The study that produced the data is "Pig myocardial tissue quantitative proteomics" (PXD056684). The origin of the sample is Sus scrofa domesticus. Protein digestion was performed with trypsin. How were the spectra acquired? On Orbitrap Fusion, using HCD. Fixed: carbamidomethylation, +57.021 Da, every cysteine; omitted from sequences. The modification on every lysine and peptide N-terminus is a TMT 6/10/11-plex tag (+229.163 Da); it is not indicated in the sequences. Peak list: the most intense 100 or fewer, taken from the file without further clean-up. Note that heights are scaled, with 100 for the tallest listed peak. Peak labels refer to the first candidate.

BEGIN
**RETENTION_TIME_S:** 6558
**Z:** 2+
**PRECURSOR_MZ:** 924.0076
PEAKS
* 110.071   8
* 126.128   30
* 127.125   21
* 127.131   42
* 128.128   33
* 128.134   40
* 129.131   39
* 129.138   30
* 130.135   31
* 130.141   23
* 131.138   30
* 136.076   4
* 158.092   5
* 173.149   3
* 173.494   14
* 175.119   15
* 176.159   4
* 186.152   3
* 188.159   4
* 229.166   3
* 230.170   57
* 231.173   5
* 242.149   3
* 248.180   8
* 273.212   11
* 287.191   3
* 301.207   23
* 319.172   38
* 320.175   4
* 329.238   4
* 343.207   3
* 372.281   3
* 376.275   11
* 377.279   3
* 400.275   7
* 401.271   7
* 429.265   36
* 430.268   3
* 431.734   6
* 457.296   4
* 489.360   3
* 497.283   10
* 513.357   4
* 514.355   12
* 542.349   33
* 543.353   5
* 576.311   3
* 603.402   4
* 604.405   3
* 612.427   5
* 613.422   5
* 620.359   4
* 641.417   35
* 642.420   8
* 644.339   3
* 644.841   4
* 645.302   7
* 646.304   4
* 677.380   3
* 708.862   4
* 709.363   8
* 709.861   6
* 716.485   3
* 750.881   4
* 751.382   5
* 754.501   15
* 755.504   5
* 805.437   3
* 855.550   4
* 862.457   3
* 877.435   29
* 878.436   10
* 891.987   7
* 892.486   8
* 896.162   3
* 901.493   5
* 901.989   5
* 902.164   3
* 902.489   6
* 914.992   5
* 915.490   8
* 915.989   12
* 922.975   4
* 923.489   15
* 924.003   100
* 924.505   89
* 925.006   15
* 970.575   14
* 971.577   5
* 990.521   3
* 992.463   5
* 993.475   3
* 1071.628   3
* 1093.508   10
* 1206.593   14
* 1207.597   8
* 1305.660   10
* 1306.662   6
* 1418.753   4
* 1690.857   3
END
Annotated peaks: 126.128: tag reporter; 127.125: tag reporter; 127.131: tag reporter; 128.128: tag reporter; 128.134: tag reporter; 129.131: tag reporter; 129.138: tag reporter; 130.135: tag reporter; 130.141: tag reporter; 131.138: tag reporter; 158.092: y1-NH3; 175.119: y1; 230.170: whole tag; 231.173: whole tag isotope; 242.149: int QL; 273.212: a1; 301.207: b1; 319.172: y3; 320.175: y3 isotope; 401.271: a2; 429.265: b2; 430.268: b2 isotope; 514.355: a3; 542.349: b3; 543.353: b3 isotope; 613.422: a4; 641.417: b4; 642.420: b4 isotope; 754.501: b5; 755.504: b5 isotope; 855.550: b6; 877.435: y8; 878.436: y8 isotope; 914.992: parent-H2O++; 915.490: parent-NH3++; 915.989: parent-NH3++ isotope; 924.003: parent++; 924.505: parent++ isotope; 925.006: parent++ 2nd isotope; 970.575: b7; 971.577: b7 isotope; 992.463: y9; 993.475: y9 isotope; 1071.628: b8; 1093.508: y10; 1206.593: y11; 1207.597: y11 isotope; 1305.660: y12; 1306.662: y12 isotope; 1418.753: y13
Peptide call: AQLVITDTTLQDSGR
ID confidence: confident
Not ruled out: n/a
Molecular formula: C75[13C]4H136N21[15N]O28
Calculated monoisotopic mass: 1845.9999 Da
Precursor mass error: +0.4 ppm
Matched intensity: 80%
Bonds covered: 10 of 14
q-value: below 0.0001
Precursor neutral mass: 1846.001 Da
Order not fixed by the main ion series: T9-D12, S13-G14